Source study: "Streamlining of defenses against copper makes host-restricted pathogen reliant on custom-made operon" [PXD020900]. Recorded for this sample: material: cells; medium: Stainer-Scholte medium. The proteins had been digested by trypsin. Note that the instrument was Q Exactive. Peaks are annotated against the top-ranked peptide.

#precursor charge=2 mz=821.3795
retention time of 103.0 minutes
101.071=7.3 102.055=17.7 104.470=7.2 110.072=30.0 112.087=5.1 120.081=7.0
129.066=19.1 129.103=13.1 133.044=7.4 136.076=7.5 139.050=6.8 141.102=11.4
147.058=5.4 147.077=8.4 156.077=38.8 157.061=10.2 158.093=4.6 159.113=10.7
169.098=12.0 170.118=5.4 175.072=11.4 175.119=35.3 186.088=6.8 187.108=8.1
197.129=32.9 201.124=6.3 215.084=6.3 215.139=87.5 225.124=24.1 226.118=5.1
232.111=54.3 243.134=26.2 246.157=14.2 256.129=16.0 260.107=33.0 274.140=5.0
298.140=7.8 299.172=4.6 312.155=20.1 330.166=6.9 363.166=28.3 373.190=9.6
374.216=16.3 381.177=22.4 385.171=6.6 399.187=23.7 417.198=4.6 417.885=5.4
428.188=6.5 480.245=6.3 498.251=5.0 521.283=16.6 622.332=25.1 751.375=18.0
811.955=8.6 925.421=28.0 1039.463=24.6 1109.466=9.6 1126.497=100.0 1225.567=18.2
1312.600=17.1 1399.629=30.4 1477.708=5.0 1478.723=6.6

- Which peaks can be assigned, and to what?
  * 175.12 = y1
* 246.16 = y2
* 374.22 = y3
* 521.28 = y4
* 622.33 = y5
* 751.38 = y6
* 925.42 = y7
* 1039.46 = y8
* 1126.50 = y9
* 1225.57 = y10
* 1312.60 = y11
* 1399.63 = y12
* 243.13 = b2
* 330.17 = b3
* 417.20 = b4
* 158.09 = y1-NH3
* 1109.47 = y9-NH3
* 225.12 = b2-H2O
* 312.16 = b3-H2O
* 399.19 = b4-H2O
* 102.06 = a1
* 215.14 = a2
* 147.08 = int(SS-CO)
* 157.06 = int(SS-H2O)
* 159.11 = int(SV-CO)
* 169.10 = int(SV-H2O)
* 175.07 = int(SS)
* 187.11 = int(SV)
* 201.12 = int(IS)
* 256.13 = int(SSV-H2O)
* 274.14 = int(SSV)
* 101.07 = Q immonium
* 112.09 = R-NH3 immonium
* 120.08 = F immonium

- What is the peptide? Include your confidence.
  EISSVSNC(pam)ETFQAR (90%)

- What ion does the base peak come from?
  It is y9 at m/z 1126.497: the last 9 residues (SNCETFQAR), charge 1+.

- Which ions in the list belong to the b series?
  b2, b3 and b4.

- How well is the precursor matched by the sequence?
  Computed m/z 821.3805, giving -1.2 ppm error.